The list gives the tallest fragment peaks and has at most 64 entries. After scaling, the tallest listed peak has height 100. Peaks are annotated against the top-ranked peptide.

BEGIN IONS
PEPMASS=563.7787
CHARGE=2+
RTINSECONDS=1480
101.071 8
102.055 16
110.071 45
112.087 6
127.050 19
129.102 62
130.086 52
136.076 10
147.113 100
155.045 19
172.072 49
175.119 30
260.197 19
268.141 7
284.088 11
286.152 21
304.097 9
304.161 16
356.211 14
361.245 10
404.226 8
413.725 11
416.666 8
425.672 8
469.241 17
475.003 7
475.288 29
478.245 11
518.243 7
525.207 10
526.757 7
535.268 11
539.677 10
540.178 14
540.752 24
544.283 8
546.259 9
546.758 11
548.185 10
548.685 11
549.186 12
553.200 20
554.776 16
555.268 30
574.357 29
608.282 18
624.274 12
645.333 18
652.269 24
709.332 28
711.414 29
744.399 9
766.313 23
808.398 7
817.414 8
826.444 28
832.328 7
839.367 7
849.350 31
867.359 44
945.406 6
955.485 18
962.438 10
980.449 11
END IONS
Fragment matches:
147.11 → y1 +K
260.20 → y2 +I
361.25 → y3 +T
475.29 → y4 +N
574.36 → y5 +V
711.41 → y6 +H
356.21 → y6^2
826.44 → y7 +D
413.73 → y7^2
955.49 → y8 +E
478.25 → y8^2
535.27 → y9^2 +N
172.07 → b2 +GN
553.20 → b5 +EDH
652.27 → b6 +V
766.31 → b7 +N
867.36 → b8 +T
980.45 → b9 +I
129.10 → y1-H2O
130.09 → y1-NH3
469.24 → y8-H2O^2
526.76 → y9-NH3^2
155.05 → b2-NH3
284.09 → b3-NH3
849.35 → b8-H2O
425.67 → b8-NH3^2
962.44 → b9-H2O
525.21 → a5
624.27 → a6
839.37 → a8
554.78 → precursor-H2O^2
555.27 → precursor-NH3^2
102.06 → E immonium
110.07 → H immonium
Ranking: {"GNEDHVNTIK": "high"}
Modified residues: none | Monoisotopic mass: 1125.5415 Da | Intensity explained: 69%

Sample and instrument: Recorded for this sample: organism: Phelipanche ramosa; material: seeds. The proteins had been digested by trypsin. Spectra were recorded on Orbitrap Exploris 240 using HCD fragmentation.